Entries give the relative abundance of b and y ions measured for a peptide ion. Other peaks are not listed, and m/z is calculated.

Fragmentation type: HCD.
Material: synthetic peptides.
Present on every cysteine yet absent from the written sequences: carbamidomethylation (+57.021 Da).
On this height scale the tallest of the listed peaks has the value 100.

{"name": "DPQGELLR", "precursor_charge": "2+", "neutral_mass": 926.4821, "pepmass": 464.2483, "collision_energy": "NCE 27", "mz": [175.119, 213.087, 288.203, 341.146, 358.208, 398.167, 401.287, 406.735, 527.210, 530.330, 587.351, 640.294, 715.410, 753.378], "i": [13, 18, 14, 9, 5, 3, 15, 66, 3, 11, 100, 2, 46, 2], "ion": ["y(1)", "b(2)", "y(2)", "b(3)", "y(6)²⁺", "b(4)", "y(3)", "y(7)²⁺", "b(5)", "y(4)", "y(5)", "b(6)", "y(6)", "b(7)"]}

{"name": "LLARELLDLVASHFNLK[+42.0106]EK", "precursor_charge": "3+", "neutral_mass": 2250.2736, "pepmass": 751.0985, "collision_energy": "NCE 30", "mz": [147.113, 227.175, 276.155, 446.261, 462.779, 479.261, 519.321, 522.777, 558.296, 559.345, 568.856, 604.374, 607.830, 647.890, 664.372, 673.388, 696.440, 716.420, 721.886, 789.954, 809.524, 820.456, 846.975, 899.491, 903.517, 924.551, 957.515, 988.570, 1013.060, 1037.635, 1044.547, 1053.091, 1115.584, 1136.704, 1207.741, 1214.653, 1294.773], "i": [20, 9, 17, 15, 34, 43, 30, 38, 47, 8, 16, 7, 17, 2, 39, 33, 6, 13, 3, 16, 12, 63, 23, 3, 17, 100, 31, 25, 3, 67, 57, 22, 52, 25, 21, 7, 24], "ion": ["y(1)", "b(2)", "y(2)", "y(3)", "b(8)²⁺", "y(7)²⁺", "b(9)²⁺", "y(8)²⁺", "y(9)²⁺", "y(4)", "b(10)²⁺", "b(11)²⁺", "y(10)²⁺", "b(12)²⁺", "y(11)²⁺", "y(5)", "b(6)", "b(13)²⁺", "y(12)²⁺", "b(14)²⁺", "b(7)", "y(6)", "b(15)²⁺", "y(15)²⁺", "b(16)²⁺", "b(8)", "y(7)", "b(17)²⁺", "y(17)²⁺", "b(9)", "y(8)", "b(18)²⁺", "y(9)", "b(10)", "b(11)", "y(10)", "b(12)"]}

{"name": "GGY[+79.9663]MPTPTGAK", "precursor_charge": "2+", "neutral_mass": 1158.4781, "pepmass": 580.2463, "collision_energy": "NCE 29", "mz": [147.113, 275.171, 336.190, 358.080, 376.219, 473.272, 489.120, 551.736, 574.320, 671.372, 687.221, 802.413, 1045.442], "i": [6, 3, 3, 93, 1, 30, 12, 2, 7, 100, 3, 23, 3], "ion": ["y(1)", "y(3)", "y(7)²⁺", "b(3)", "y(4)", "y(5)", "b(4)", "y(10)²⁺", "y(6)", "y(7)", "b(6)", "y(8)", "y(9)"]}

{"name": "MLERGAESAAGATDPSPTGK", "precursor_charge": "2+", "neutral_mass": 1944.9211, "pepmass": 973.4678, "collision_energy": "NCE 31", "mz": [147.113, 204.134, 305.182, 402.235, 489.267, 530.276, 537.256, 586.320, 701.346, 786.884, 787.377, 802.394, 873.431, 874.409, 930.453, 945.446, 1001.490, 1016.483, 1072.527, 1073.504, 1144.542, 1159.559, 1245.589, 1360.616, 1416.660, 1544.701], "i": [2, 12, 5, 52, 7, 3, 2, 100, 4, 2, 10, 4, 2, 2, 5, 4, 3, 5, 1, 4, 5, 4, 5, 95, 2, 12], "ion": ["y(1)", "y(2)", "y(3)", "y(4)", "y(5)", "b(4)", "b(11)²⁺", "y(6)", "y(7)", "y(17)²⁺", "b(7)", "y(8)", "y(9)", "b(8)", "y(10)", "b(9)", "y(11)", "b(10)", "y(12)", "b(11)", "b(12)", "y(13)", "b(13)", "b(14)", "y(16)", "b(16)"]}

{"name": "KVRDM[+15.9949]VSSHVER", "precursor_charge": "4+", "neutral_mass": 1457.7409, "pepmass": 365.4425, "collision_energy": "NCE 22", "mz": [270.648, 304.162, 357.680, 403.230, 411.200, 444.223, 480.732], "i": [4, 17, 9, 35, 17, 100, 4], "ion": ["y(4)²⁺", "y(2)", "y(6)²⁺", "y(3)", "y(10)³⁺", "y(11)³⁺", "y(8)²⁺"]}

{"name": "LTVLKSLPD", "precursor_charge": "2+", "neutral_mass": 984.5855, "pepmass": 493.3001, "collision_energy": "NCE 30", "mz": [215.139, 231.098, 314.207, 344.182, 386.234, 427.292, 431.214, 555.386, 559.309, 642.419, 672.393, 755.503, 771.461, 872.509], "i": [49, 100, 8, 4, 6, 4, 2, 3, 27, 21, 45, 9, 45, 18], "ion": ["b(2)", "y(2)", "b(3)", "y(3)", "y(7)²⁺", "b(4)", "y(4)", "b(5)", "y(5)", "b(6)", "y(6)", "b(7)", "y(7)", "y(8)"]}

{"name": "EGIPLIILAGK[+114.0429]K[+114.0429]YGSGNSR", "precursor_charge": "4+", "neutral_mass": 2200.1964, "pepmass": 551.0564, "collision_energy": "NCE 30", "mz": [175.119, 187.071, 262.151, 300.155, 370.670, 376.194, 397.208, 408.874, 427.881, 433.215, 451.560, 489.255, 491.739, 510.292, 520.247, 526.950, 542.319, 564.644, 577.269, 612.808, 623.376, 634.690, 641.318, 676.369, 676.837, 733.379, 736.460, 740.332, 789.921, 846.463, 903.005, 982.470, 1281.629, 1352.667], "i": [4, 10, 3, 7, 2, 2, 4, 2, 3, 11, 4, 6, 6, 17, 12, 3, 6, 3, 37, 15, 24, 26, 65, 7, 100, 73, 11, 31, 35, 29, 7, 16, 2, 2], "ion": ["y(1)", "b(2)", "y(2)", "b(3)", "y(7)²⁺", "y(3)", "b(4)", "y(9)³⁺", "y(10)³⁺", "y(4)", "y(11)³⁺", "y(12)³⁺", "y(8)²⁺", "b(5)", "y(5)", "y(13)³⁺", "b(13)³⁺", "y(14)³⁺", "y(6)", "y(9)²⁺", "b(6)", "y(16)³⁺", "y(10)²⁺", "b(18)³⁺", "y(11)²⁺", "y(12)²⁺", "b(7)", "y(7)", "y(13)²⁺", "y(14)²⁺", "y(15)²⁺", "y(8)", "y(10)", "y(11)"]}

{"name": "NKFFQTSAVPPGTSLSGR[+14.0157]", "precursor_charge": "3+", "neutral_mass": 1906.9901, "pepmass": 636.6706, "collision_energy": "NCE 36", "mz": [189.135, 243.145, 333.188, 390.214, 394.717, 443.243, 446.272, 533.304, 537.282, 634.352, 665.341, 691.373, 766.388, 788.426, 853.420, 885.479, 924.457, 1023.526], "i": [7, 5, 6, 4, 34, 100, 5, 10, 4, 9, 4, 29, 3, 62, 3, 51, 10, 6], "ion": ["y(1)", "b(2)", "y(3)", "b(3)", "y(8)²⁺", "y(9)²⁺", "y(4)", "y(5)", "b(4)", "y(6)", "b(5)", "y(7)", "b(6)", "y(8)", "b(7)", "y(9)", "b(8)", "b(9)"]}